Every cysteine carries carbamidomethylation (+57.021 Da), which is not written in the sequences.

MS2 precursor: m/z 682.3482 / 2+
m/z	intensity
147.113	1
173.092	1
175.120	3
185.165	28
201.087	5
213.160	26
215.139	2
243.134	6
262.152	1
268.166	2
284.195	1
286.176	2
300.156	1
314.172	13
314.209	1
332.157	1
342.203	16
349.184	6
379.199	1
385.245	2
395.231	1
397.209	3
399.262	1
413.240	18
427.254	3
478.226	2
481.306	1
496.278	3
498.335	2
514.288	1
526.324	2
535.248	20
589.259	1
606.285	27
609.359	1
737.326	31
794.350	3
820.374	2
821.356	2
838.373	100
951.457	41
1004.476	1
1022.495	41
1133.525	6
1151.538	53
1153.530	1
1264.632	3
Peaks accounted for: y1+ +R at 175.120, y2+ +S at 262.152, y3+ +S at 349.184, y4+ +E at 478.226, y5+ +G at 535.248, y6+ +A at 606.285, y7+ +M at 737.326, y8+ +T at 838.373, y9+ +I at 951.457, y10+ +A at 1022.495, y11+ +E at 1151.538, y12+ +L at 1264.632, b2+ +VL at 213.160, b3+ +E at 342.203, b4+ +A at 413.240, b5+ +I at 526.324, y3-NH3+ at 332.157, y6-NH3+ at 589.259, y10-H2O+ at 1004.476, y11-H2O+ at 1133.525, b4-H2O+ at 395.231, b6-H2O+ at 609.359, a2+ at 185.165, a3+ at 314.209, a4+ at 385.245, int EA-CO at 173.092, int EA at 201.087, int IT at 215.139, int LE at 243.134, int AIT-H2O at 268.166, int AIT at 286.176, int LEA at 314.172, int LEAI at 427.254
Top candidate: VLEAITMAGESSR
Reliability: firm, 99%
PTMs: none; Precursor mass error: +0.4 ppm; Matched intensity: 95%; Bonds covered: 12 of 12; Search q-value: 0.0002; Neutral mass: 1362.682 Da

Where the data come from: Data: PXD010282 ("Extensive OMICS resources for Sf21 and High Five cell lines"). Organisms in this study: Spodoptera frugiperda and Trichoplusia ni. Proteolysis: trypsin. Charge deconvolution was applied to those fragments whose charge was readable.